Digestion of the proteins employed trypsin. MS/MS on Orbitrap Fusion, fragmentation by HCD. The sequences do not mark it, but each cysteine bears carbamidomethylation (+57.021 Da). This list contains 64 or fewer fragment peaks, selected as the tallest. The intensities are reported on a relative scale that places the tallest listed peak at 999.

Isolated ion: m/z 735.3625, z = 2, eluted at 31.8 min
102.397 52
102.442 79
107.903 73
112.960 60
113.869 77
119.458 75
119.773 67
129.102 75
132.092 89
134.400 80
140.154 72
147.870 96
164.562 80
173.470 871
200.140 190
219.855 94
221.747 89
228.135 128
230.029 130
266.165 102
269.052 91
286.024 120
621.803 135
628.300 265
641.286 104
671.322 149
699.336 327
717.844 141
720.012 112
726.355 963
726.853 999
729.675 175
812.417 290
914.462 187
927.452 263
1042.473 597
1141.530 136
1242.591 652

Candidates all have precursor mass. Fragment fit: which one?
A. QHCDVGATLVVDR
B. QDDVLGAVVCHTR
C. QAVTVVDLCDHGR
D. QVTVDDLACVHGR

Answer: D, QVTVDDLACVHGR. The b and y ions that match come to 1 for A, 3 for B, 1 for C and 10 for D.

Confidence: 99%
Ions assigned: y5 = 628.30, y6 = 699.34, y7 = 812.42, y8 = 927.45, y9 = 1042.47, y10 = 1141.53, y11 = 1242.59, y11++ = 621.80, y12++ = 671.32, b2 = 228.14, b6-NH3 = 641.29, a2 = 200.14, parent-H2O++ = 726.36, parent-NH3++ = 726.85